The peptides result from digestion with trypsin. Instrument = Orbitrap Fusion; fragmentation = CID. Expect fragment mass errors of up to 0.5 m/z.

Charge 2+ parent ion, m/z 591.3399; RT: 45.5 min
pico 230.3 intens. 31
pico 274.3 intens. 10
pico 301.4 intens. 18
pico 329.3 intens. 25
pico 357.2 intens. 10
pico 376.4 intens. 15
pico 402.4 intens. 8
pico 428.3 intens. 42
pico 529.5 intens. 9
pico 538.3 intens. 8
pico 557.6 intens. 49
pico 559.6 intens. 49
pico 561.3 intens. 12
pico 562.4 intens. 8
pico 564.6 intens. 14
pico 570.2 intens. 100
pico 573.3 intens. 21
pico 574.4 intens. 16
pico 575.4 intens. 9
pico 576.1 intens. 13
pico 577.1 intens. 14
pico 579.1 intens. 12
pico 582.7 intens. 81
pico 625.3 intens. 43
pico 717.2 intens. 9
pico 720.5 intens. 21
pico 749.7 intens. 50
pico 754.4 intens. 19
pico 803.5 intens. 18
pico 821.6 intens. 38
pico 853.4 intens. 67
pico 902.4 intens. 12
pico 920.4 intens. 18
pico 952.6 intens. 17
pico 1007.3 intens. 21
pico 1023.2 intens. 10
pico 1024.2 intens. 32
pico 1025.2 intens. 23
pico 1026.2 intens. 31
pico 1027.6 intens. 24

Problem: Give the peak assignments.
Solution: 301.4 a1 | 329.3 b1 | 428.3 b2 | 529.5 a3 | 557.6 b3 | 582.7 prec-H2O^2+ | 625.3 y5 | 720.5 b4 | 754.4 y6 | 803.5 b5-H2O | 821.6 b5 | 853.4 y7 | 920.4 b6

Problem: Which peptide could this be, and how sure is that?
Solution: (+229.16)-VVEYTVSR
Posterior probability: 0.99

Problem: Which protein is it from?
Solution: Hedgehog-interacting protein (HHIP, Q96QV1), residues 321 to 328.